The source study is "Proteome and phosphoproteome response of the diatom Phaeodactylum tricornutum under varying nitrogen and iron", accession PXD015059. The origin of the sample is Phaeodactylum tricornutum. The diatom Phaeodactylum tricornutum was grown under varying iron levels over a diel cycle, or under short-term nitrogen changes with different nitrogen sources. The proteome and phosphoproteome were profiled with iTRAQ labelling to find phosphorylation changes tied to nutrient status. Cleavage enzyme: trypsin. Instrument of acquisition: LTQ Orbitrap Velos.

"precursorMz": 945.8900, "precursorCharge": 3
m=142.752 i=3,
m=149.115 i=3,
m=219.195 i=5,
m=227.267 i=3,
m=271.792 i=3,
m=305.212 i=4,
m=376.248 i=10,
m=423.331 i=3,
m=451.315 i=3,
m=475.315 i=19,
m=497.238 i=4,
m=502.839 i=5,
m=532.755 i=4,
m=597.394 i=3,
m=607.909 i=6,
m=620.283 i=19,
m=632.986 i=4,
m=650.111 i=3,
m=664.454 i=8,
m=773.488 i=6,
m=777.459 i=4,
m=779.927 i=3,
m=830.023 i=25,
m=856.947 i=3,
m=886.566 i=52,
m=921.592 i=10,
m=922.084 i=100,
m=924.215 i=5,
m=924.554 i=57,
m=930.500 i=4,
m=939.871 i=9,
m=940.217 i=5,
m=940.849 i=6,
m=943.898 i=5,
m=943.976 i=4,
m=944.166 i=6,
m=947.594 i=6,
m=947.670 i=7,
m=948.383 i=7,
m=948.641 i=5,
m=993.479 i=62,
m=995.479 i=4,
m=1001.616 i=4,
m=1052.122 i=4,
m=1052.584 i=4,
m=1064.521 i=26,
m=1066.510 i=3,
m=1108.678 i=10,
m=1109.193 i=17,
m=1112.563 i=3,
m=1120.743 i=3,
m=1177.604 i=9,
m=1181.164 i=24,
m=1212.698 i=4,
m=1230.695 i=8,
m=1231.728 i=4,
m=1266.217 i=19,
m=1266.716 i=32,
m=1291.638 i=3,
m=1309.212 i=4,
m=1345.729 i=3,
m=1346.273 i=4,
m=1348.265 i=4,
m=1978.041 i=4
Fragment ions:
620.283: y6+
993.479: y9+ +PYL
497.238: y9++
1064.521: y10+ +A
532.755: y10++
1177.604: y11+ +L
1181.164: y18++
1230.695: y19++ +V
376.248: b1+ +[iTRAQ8plex]-A
475.315: b2+ +V
502.839: b4++ +PK[iTRAQ8plex]
607.909: b6++ +PL
664.454: b7++ +L
773.488: b8++ +W[Dioxidation]
830.023: b9++ +L
886.566: b10++ +L
922.084: b11++ +A
1108.678: b14++ +PYL
924.554: parent-CH4SO+++
939.871: parent-H2O+++
940.217: parent-NH3+++
305.212: intact tag
What it could be:
* [iTRAQ8plex]-AVPK[iTRAQ8plex]PLLW[Dioxidation]LLAPYLPGGM[Oxidation]SR: low, 55%
* [iTRAQ8plex]-AVPK[iTRAQ8plex]PLLW[Dioxidation]LLAPYLP[Oxidation]GGMSR: very low, 35%
Positional isomers that this scan does not fully resolve.